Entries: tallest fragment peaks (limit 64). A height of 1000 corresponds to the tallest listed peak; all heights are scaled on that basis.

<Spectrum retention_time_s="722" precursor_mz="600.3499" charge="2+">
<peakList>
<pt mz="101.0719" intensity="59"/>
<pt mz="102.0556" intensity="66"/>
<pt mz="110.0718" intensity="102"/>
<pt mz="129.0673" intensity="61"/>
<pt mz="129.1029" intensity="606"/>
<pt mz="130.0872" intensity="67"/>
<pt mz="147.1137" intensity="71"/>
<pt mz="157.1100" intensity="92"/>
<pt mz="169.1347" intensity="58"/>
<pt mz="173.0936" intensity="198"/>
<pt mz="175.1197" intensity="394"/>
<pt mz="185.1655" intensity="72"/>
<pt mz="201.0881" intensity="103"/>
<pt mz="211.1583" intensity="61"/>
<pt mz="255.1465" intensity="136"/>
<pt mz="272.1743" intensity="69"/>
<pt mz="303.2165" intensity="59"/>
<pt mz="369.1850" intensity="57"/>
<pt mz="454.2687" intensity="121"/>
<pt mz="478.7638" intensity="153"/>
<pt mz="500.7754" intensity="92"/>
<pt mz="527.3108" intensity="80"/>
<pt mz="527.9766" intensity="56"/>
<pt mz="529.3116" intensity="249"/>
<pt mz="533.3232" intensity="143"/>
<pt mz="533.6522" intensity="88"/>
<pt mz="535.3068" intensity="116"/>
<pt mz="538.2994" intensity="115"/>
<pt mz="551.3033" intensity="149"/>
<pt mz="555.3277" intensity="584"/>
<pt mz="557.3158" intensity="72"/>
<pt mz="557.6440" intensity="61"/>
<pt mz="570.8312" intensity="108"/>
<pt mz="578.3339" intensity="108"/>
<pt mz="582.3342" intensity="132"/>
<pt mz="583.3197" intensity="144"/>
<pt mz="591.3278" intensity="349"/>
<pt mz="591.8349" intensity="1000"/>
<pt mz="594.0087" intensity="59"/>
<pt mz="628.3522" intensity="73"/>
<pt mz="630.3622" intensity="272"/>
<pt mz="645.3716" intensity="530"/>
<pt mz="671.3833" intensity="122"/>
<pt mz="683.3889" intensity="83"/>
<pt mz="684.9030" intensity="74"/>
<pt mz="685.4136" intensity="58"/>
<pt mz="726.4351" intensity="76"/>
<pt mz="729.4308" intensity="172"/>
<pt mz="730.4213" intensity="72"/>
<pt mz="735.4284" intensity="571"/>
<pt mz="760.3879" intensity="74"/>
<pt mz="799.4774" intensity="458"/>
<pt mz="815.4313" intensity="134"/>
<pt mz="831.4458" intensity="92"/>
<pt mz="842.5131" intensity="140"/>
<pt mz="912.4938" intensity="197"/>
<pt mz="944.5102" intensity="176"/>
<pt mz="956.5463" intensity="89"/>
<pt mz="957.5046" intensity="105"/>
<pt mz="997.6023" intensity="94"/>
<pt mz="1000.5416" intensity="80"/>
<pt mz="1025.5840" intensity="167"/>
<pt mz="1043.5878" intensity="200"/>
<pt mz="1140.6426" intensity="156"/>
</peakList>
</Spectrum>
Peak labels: 101.0719 -> Imm-Q, 157.1100 -> y1-H2O, 175.1197 -> y1, 538.2994 -> b5-NH3, 555.3277 -> b5, 591.8349 -> prec-NH3^2+, 628.3522 -> y5-NH3, 645.3716 -> y5, 683.3889 -> b6, 760.3879 -> y6, 831.4458 -> y7, 912.4938 -> b8, 944.5102 -> y8, 1025.5840 -> b9, 1043.5878 -> y9
Putative peptide: RVLADQTQIR, almost certain, 98%
Modifications: none
Calculated mass: 1198.6782 Da
Backbone bonds with an ion: 8 of 9
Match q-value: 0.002
Protein: Acetyl-CoA decarbonylase/synthase complex subunit gamma (GFC01_12445, A0A6N7IV88)
Residues: 240-249
Residues the ladder does not order: T7-Q8

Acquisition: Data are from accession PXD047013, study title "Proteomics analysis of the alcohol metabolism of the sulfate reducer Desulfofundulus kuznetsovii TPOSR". Organism: Desulfofundulus sp. TPOSR. The sample: strain: TPOSR (DSM 110707); genome: GCF_011393055.1; material: cells; treatment: methanol (20 mM) as electron donor; time: mid-exponential phase. Digestion protease: trypsin. The instrument in this experiment was Orbitrap Exploris 480; ions were fragmented by HCD.